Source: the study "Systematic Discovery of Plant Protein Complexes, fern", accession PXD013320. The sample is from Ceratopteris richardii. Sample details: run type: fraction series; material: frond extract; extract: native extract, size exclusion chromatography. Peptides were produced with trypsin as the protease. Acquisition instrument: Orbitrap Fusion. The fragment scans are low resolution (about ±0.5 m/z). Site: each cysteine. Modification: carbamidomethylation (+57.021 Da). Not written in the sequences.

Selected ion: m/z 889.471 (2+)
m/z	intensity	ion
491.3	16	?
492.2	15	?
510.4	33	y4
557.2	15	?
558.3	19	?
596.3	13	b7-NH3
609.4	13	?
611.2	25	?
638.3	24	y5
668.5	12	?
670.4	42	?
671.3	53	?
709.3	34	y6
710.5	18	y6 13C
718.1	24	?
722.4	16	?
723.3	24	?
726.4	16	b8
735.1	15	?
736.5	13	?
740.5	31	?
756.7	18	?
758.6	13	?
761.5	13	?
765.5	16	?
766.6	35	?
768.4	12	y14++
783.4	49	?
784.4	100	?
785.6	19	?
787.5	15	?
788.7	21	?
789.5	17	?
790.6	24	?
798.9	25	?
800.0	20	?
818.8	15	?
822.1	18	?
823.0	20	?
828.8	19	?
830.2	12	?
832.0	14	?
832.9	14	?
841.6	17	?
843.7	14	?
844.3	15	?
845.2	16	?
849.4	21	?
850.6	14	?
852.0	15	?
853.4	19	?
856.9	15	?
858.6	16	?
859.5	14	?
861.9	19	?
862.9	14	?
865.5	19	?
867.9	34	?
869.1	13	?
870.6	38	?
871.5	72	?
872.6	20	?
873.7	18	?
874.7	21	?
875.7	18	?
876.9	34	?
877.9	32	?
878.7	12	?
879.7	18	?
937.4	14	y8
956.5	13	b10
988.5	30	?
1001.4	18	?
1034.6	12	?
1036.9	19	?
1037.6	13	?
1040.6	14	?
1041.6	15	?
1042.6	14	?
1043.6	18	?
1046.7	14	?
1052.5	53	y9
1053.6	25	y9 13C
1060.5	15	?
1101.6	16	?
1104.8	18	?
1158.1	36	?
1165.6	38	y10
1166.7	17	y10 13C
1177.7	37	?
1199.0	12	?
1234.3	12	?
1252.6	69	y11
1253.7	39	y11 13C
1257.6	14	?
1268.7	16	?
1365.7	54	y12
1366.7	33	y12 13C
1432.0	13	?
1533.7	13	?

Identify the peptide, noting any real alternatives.
#1 NAGGILSLDDLAQYTVK (99%)

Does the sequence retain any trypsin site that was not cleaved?
No missed sites.